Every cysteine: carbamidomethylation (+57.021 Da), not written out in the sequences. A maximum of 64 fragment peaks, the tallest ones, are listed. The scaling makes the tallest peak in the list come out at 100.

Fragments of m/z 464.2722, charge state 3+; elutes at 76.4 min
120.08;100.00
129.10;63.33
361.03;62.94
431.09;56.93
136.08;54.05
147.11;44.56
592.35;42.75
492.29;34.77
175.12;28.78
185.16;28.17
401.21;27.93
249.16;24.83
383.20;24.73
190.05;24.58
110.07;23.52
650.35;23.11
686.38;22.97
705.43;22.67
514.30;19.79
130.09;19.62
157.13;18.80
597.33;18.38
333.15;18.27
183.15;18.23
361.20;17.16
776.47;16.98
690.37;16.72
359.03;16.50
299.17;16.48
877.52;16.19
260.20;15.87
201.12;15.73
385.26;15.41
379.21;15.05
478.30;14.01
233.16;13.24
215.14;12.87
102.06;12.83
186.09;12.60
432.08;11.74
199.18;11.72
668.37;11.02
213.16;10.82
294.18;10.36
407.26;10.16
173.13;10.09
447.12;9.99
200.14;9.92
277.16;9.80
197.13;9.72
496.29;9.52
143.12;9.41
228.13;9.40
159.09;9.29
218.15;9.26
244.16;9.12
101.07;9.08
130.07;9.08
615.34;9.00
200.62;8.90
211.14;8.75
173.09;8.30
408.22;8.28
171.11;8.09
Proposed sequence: KGNTLTAINAFIK
Certainty: confident, 99%
Mass error: -2.3 ppm; Matched intensity: 41%; Bond coverage: 9 of 12
Matched peaks:
mz,ion
147.11,y1
260.20,y2
407.26,y3
478.30,y4
592.35,y5
705.43,y6
776.47,y7
877.52,y8
401.21,b4
514.30,b5
615.34,b6
686.38,b7
129.10,y1-18
130.09,y1-17
383.20,b4-18
496.29,b5-18
597.33,b6-18
299.17,b6-18^2
668.37,b7-18
120.08,Imm-F

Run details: Proteins were digested with trypsin.